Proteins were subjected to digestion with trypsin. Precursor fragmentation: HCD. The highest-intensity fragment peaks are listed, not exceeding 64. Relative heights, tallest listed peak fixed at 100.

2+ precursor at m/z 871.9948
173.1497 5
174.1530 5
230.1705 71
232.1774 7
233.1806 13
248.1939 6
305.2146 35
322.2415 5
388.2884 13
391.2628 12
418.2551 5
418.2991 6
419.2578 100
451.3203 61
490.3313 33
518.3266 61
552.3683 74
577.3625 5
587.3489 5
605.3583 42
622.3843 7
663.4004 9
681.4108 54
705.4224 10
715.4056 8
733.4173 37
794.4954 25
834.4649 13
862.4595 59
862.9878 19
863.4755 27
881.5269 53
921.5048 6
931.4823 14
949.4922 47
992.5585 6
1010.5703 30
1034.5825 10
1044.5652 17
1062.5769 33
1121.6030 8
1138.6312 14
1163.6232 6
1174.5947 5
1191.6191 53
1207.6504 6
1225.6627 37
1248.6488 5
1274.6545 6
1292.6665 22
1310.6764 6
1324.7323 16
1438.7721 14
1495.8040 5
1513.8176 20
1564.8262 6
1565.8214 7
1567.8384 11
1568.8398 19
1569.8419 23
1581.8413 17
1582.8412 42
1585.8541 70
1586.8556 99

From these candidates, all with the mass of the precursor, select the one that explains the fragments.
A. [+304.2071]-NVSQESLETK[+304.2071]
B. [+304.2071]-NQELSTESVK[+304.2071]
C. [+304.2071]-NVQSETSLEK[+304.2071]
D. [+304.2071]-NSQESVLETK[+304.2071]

The answer is A. Matched b and y ions stand at 18 for A, 4 for B, 11 for C and 10 for D.

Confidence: 0.99
Explained peaks: 451.32 y(1) | 552.37 y(2) | 681.41 y(3) | 794.50 y(4) | 881.53 y(5) | 1010.57 y(6) | 1138.63 y(7) | 1225.66 y(8) | 1324.73 y(9) | 419.26 b(1) | 518.33 b(2) | 605.36 b(3) | 733.42 b(4) | 862.46 b(5) | 949.49 b(6) | 1062.58 b(7) | 1191.62 b(8) | 1292.67 b(9) | 663.40 y(3)-H2O | 992.56 y(6)-H2O | 1121.60 y(7)-NH3 | 1207.65 y(8)-H2O | 587.35 b(3)-H2O | 715.41 b(4)-H2O | 931.48 b(6)-H2O | 1044.57 b(7)-H2O | 1174.59 b(8)-NH3 | 1274.65 b(9)-H2O | 391.26 a(1) | 490.33 a(2) | 577.36 a(3) | 705.42 a(4) | 834.46 a(5) | 1034.58 a(7) | 1163.62 a(8) | 862.99 prec-H2O++ | 863.48 prec-NH3++ | 305.21 whole tag